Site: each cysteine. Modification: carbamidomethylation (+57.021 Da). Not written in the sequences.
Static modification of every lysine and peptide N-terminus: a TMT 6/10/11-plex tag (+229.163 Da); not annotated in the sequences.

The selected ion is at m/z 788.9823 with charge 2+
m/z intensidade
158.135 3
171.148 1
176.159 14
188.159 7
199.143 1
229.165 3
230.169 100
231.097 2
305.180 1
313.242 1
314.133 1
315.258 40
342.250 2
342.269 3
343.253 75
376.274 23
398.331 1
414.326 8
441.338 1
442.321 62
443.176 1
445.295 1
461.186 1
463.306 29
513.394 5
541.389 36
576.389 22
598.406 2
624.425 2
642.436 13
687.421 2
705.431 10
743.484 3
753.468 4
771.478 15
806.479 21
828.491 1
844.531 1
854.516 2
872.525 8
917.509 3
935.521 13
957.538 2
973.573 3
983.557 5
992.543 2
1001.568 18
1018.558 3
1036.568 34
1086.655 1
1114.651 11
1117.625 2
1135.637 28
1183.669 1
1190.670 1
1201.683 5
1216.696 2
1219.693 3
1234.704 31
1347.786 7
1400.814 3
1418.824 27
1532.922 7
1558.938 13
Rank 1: IVVTETELSK
Assignment confidence: almost certain, 99%
Mods: only the fixed ones
Monoisotopic mass: 1575.9489 Da
Precursor error: +0.7 ppm
Share of listed intensity explained: 86%
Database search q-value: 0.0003
Protein match: Tropomyosin (NEMVEDRAFT_v1g109978, A7S9G3)
Taxon: Nematostella vectensis
Measured neutral mass: 1575.950 Da
Peak labels: 376.274 y1 | 463.306 y2 | 576.389 y3 | 705.431 y4 | 806.479 y5 | 935.521 y6 | 1036.568 y7 | 1135.637 y8 | 1234.704 y9 | 343.253 b1 | 442.321 b2 | 541.389 b3 | 642.436 b4 | 771.478 b5 | 872.525 b6 | 1001.568 b7 | 1114.651 b8 | 1201.683 b9 | 445.295 y2-H2O | 687.421 y4-H2O | 917.509 y6-H2O | 1018.558 y7-H2O | 1117.625 y8-H2O | 1216.696 y9-H2O | 624.425 b4-H2O | 753.468 b5-H2O | 854.516 b6-H2O | 983.557 b7-H2O | 1183.669 b9-H2O | 315.258 a1 | 414.326 a2 | 513.394 a3 | 743.484 a5 | 844.531 a6 | 973.573 a7 | 1086.655 a8 | 171.148 int VV-CO | 199.143 int VV | 231.097 int TE | 461.186 int TETE | 230.169 cleaved tag

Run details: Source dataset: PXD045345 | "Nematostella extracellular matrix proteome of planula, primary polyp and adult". Species sampled: Nematostella vectensis. Experimental condition: material: decellularized mesoglea (extracellular matrix). The protein sample was treated with trypsin for digestion. Data acquired on Q Exactive.